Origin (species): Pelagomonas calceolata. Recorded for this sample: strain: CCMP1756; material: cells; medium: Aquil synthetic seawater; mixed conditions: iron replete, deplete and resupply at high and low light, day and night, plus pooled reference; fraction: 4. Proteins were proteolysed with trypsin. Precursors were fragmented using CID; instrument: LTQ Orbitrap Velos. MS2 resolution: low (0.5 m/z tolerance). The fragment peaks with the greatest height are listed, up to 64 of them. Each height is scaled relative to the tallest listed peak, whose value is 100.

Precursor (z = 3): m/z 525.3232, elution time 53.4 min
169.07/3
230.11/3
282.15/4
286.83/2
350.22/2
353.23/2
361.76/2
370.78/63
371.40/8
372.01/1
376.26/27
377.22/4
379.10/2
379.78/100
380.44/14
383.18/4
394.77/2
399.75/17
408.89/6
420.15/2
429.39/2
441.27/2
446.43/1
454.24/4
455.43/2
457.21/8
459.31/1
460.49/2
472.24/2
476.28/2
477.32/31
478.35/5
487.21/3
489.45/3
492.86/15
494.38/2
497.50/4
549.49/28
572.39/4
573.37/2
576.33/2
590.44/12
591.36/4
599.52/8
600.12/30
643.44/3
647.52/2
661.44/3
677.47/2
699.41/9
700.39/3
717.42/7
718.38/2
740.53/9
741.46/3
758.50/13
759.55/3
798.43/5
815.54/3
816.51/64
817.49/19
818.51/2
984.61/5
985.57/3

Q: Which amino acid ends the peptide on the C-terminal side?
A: K, lysine.

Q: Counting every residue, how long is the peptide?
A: 11 residues long.

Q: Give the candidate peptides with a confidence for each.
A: [TMT6plex]-LTEGSVPALTK[TMT6plex]
Certainty: very high

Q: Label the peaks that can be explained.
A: 376.26 (y1 +K[TMT6plex]), 477.32 (y2 +T), 590.44 (y3 +L), 661.44 (y4 +A), 758.50 (y5 +P), 379.78 (y5++), 429.39 (y6++ +V), 717.42 (b5), 816.51 (b6 +V), 408.89 (b6++), 984.61 (b8 +PA), 549.49 (b9++ +L), 600.12 (b10++ +T), 572.39 (y3-H2O), 643.44 (y4-H2O), 740.53 (y5-H2O), 370.78 (y5-H2O++), 699.41 (b5-H2O), 350.22 (b5-H2O++), 798.43 (b6-H2O), 399.75 (b6-H2O++), 377.22 (y1 isotope), 478.35 (y2 isotope), 591.36 (y3 isotope), 700.39 (b5-H2O isotope), 718.38 (b5 isotope), 759.55 (y5 isotope), 817.49 (b6 isotope), 985.57 (b8 isotope)

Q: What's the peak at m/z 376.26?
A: Ion: y1. m/z: 376.26. Corresponds to the last residue (K), charge 1+.

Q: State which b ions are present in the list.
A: b5, b6, b8, b9 and b10.

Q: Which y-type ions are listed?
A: y1, y2, y3, y4, y5 and y6.